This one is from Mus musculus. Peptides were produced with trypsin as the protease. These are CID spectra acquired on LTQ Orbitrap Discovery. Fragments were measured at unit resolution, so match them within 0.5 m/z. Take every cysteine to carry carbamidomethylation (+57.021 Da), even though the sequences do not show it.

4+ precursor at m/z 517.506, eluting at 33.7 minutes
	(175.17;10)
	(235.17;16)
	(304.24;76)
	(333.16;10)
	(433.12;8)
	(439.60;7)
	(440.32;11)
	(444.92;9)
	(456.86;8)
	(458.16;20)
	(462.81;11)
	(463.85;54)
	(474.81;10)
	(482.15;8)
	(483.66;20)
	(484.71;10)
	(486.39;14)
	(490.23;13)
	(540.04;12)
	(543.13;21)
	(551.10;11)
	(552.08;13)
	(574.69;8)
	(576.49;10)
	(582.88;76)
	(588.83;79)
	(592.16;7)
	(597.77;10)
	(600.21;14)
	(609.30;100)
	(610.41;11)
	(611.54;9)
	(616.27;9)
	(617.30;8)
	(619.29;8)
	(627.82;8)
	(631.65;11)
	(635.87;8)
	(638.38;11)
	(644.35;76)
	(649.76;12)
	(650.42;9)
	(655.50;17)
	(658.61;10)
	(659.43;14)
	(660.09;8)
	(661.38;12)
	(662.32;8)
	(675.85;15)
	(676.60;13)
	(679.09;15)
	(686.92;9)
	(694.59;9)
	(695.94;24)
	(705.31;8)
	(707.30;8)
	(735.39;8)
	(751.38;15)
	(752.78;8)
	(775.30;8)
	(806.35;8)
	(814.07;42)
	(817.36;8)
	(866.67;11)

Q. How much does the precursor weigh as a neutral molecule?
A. The neutral mass is 2065.995 Da, from (m/z − 1.00728) × 4.

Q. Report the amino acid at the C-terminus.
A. Arginine (R)

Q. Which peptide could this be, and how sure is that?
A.
1. HPTDLDASKITHGQFDER (confident, 99%)

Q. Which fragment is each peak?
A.
ion	m/z
y1	175.17
y2	304.24
y6	751.38
y7++	444.92
y9++	552.08
y12+++	463.85
y13++	752.78
y15++	866.67
y17+++	644.35
b2	235.17
b9++	483.66
b10++	540.04
b16+++	588.83
b4-H2O	433.12
b6-H2O	661.38

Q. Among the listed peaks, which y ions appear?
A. y1, y2, y6, y7, y9, y12, y13, y15 and y17.

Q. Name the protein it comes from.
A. Creatine kinase S-type, mitochondrial (Ckmt2, Q6P8J7), residues 141 to 158.

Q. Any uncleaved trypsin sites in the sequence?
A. Missed cleavages: 1; C-terminal to K9.

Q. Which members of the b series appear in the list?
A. b2, b9, b10 and b16.